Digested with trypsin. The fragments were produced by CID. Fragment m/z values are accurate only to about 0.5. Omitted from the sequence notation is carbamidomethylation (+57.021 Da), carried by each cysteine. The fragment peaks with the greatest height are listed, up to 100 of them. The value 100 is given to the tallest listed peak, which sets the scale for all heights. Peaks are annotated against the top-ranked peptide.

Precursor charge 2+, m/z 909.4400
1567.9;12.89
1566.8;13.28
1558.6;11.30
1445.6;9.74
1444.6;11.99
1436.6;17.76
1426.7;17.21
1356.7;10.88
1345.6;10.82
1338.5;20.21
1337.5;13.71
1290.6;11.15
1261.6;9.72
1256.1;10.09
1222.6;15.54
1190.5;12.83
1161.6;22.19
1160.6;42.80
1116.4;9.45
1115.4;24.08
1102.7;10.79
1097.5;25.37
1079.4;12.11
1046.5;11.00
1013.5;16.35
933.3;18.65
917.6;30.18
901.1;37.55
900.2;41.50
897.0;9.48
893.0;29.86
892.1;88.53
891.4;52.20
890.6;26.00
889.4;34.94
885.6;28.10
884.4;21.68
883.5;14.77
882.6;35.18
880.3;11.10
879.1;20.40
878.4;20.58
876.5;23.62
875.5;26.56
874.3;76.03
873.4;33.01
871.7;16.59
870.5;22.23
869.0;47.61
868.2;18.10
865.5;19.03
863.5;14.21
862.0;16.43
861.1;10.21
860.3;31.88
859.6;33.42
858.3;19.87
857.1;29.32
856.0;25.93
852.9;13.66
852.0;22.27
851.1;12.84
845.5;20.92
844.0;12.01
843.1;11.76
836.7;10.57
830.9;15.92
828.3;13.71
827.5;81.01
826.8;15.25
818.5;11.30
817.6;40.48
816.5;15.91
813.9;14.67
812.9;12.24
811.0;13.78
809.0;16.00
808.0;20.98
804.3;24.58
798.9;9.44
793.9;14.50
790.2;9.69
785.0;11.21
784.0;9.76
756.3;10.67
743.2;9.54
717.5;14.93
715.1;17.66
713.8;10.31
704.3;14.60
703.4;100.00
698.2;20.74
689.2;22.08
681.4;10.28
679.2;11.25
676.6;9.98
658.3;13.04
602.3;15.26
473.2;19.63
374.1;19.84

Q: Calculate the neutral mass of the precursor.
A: It is 1816.865 Da, since (m/z − 1.00728) × 2 gives that value.

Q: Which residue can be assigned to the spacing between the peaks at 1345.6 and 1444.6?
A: gap=99.0; residue=valine (V); residue mass=99.1

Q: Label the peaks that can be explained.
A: y3 = 374.1 | y4 = 473.2 | y5 = 602.3 | y6 = 703.4 | y7 = 816.5 | y8 = 917.6 | y9 = 1046.5 | y11 = 1160.6 | y15^2 = 817.6 | y16^2 = 874.3 | b6 = 658.3 | b7 = 715.1 | b11 = 1115.4 | b13 = 1345.6 | b14 = 1444.6 | b15 = 1558.6 | b7-NH3 = 698.2 | b11-H2O = 1097.5 | precursor-H2O^2 = 900.2 | y6 iso1 = 704.3 | b11 iso1 = 1116.4 | y11 iso1 = 1161.6 | b14 iso1 = 1445.6

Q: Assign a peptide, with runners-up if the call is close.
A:
* AINDDEGGETITEVNIK (99%)

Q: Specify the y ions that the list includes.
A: y3, y4, y5, y6, y7, y8, y9, y11, y15 and y16.

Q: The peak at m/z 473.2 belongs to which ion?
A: m/z 473.2 represents y4, namely the last 4 residues (VNIK), charge 1+.